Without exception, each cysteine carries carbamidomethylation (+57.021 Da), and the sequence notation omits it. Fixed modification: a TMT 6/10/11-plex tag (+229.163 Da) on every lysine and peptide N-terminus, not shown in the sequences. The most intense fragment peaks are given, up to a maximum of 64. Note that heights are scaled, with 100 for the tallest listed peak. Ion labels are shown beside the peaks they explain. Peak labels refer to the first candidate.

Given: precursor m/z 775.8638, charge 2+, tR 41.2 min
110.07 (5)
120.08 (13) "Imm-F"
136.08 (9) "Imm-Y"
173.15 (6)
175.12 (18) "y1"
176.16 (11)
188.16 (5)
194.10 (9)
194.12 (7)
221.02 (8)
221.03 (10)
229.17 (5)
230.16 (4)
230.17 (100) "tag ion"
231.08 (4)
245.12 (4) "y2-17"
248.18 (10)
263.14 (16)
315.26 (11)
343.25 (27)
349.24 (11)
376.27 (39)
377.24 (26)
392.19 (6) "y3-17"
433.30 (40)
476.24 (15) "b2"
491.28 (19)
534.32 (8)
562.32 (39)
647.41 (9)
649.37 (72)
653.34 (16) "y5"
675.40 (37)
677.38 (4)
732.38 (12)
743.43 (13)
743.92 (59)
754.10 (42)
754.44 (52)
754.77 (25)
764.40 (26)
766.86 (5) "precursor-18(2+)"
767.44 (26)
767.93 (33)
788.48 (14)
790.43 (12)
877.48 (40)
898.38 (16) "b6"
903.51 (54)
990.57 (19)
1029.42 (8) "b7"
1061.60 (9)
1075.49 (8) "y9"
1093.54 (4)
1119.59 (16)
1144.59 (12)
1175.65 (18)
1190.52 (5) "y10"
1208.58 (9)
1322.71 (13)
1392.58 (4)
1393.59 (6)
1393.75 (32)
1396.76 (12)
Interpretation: MDSYGDMIFSR 90%
Chemical formula: C64[13C]4H104N15[15N]O21S2; Explained intensity: 18%; Bonds covered: 5 of 10; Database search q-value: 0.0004; Species: Oceanidesulfovibrio marinus; Observed mass: 1549.713 Da
Looks chimeric with: FNAILDSEGK, 2+, precursor 776.44. Ions: 376.27: y1, 433.30: y2, 491.28: b2, 562.32: b3, 649.37: y4, 675.40: b4, 764.40: y5, 788.48: b5, 877.48: y6, 903.51: b6, 990.57: y7, 1061.60: y8, 1119.59: b8, 1175.65: y9

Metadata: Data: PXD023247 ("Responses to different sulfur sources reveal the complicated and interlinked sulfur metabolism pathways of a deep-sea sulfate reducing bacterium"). Sample species: Oceanidesulfovibrio marinus. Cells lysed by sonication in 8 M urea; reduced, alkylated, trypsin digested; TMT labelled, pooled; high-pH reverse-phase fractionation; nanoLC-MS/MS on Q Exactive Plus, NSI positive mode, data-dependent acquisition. Sample conditions: run type: fraction series; strain: CS1; material: cells. Peptides were generated by digestion with trypsin. The mass spectrometer used was Q Exactive Plus, with HCD as the fragmentation method.